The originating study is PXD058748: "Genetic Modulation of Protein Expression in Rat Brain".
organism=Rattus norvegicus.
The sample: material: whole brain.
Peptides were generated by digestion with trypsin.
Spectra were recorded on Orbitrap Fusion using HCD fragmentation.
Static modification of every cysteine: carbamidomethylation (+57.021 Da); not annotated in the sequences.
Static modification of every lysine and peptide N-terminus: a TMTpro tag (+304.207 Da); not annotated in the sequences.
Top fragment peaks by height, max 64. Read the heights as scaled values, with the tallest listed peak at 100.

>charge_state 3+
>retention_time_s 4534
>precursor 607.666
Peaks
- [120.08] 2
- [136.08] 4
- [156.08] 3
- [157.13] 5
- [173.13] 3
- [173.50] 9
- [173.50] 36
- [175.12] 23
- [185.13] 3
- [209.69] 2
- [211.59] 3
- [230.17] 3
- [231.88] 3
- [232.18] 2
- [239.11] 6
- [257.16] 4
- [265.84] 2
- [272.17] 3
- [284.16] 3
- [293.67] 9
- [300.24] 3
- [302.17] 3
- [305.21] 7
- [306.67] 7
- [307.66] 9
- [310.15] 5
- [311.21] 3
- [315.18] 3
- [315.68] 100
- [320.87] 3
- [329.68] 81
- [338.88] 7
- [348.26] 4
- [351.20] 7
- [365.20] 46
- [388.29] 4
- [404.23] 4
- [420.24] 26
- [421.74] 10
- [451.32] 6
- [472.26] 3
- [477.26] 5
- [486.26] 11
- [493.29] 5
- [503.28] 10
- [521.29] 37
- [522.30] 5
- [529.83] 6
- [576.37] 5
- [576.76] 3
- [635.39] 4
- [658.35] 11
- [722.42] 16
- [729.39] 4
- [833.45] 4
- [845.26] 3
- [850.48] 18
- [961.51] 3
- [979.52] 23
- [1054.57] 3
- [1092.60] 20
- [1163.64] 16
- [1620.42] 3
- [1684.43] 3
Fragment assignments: 175.12 y1 +R; 522.30 y4 +TFV; 635.39 y5 +L; 722.42 y6 +S; 850.48 y7 +Q; 979.52 y8 +E; 1092.60 y9 +L; 1163.64 y10 +A; 420.24 b1 +D; 521.29 b2 +T; 658.35 b3 +H; 329.68 b3 2+; 729.39 b4 +A; 365.20 b4 2+; 421.74 b5 2+ +L; 486.26 b6 2+ +E; 257.16 y2-NH3; 404.23 y3-NH3; 833.45 y7-NH3; 961.51 y8-H2O; 503.28 b2-H2O; 493.29 a2; 157.13 internal AL-CO; 185.13 internal AL; 239.11 internal TH; 284.16 internal SLT-H2O; 302.17 internal SLT; 310.15 internal THA; 120.08 immonium F; 305.21 whole tag
Candidate: DTHALEQSLTFVR
Confidence: very high
Modified residues: only the fixed ones; Molecular formula: C74[13C]7H130N20[15N]2O25; Calculated monoisotopic mass: 1819.9753 Da; Cleavages seen: 10 of 12; From protein: Metabotropic glutamate receptor 4b (Grm4, Q62916); Organism: Rattus norvegicus; Precursor neutral mass: 1819.976 Da